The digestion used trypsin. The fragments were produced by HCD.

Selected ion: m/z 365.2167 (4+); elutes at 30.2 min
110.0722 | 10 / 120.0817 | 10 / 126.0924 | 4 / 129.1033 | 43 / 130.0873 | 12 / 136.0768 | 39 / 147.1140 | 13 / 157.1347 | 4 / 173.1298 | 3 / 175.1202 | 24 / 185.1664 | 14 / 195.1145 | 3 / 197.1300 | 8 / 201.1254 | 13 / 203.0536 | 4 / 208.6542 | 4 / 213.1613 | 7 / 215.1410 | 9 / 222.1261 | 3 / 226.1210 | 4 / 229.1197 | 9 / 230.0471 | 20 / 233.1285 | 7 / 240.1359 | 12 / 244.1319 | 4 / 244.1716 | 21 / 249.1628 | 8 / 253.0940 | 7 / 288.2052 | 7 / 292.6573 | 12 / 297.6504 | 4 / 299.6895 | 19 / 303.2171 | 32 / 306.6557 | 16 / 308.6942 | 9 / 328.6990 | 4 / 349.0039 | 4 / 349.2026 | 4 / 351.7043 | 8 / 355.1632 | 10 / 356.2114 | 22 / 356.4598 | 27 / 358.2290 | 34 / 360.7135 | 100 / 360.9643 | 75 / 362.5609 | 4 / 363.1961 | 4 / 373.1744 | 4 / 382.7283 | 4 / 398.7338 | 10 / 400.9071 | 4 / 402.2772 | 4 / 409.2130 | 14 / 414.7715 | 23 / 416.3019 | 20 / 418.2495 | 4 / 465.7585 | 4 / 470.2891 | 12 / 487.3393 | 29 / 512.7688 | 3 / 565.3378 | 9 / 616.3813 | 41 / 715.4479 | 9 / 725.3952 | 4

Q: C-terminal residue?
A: R, arginine.

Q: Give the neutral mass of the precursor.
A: 1456.838 Da, from (m/z − 1.00728) × 4.

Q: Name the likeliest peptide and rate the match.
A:
1. EKDKELVEALKR, 99%

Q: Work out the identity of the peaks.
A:
175.1202,y1
303.2171,y2
416.3019,y3
208.6542,y3(2+)
487.3393,y4
244.1716,y4(2+)
616.3813,y5
308.6942,y5(2+)
715.4479,y6
358.2290,y6(2+)
414.7715,y7(2+)
362.5609,y9(3+)
400.9071,y10(3+)
373.1744,b3
299.6895,y5-18(2+)
470.2891,y8-18(2+)
240.1359,b2-18
355.1632,b3-18
306.6557,b5-18(2+)
725.3952,b6-18
363.1961,b6-18(2+)
512.7688,b9-18(2+)
360.7135,p-18(4+)
185.1664,int(LV-28)
201.1254,int(VE-28)
213.1613,int(LV)
229.1197,int(VE)
244.1319,int(KD)
360.9643,p-18(4+) M+1

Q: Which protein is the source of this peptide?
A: Centrosomal protein of 290 kDa (CEP290, O15078), residues 436 to 447.

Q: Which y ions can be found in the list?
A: y1, y2, y3, y4, y5, y6, y7, y9 and y10.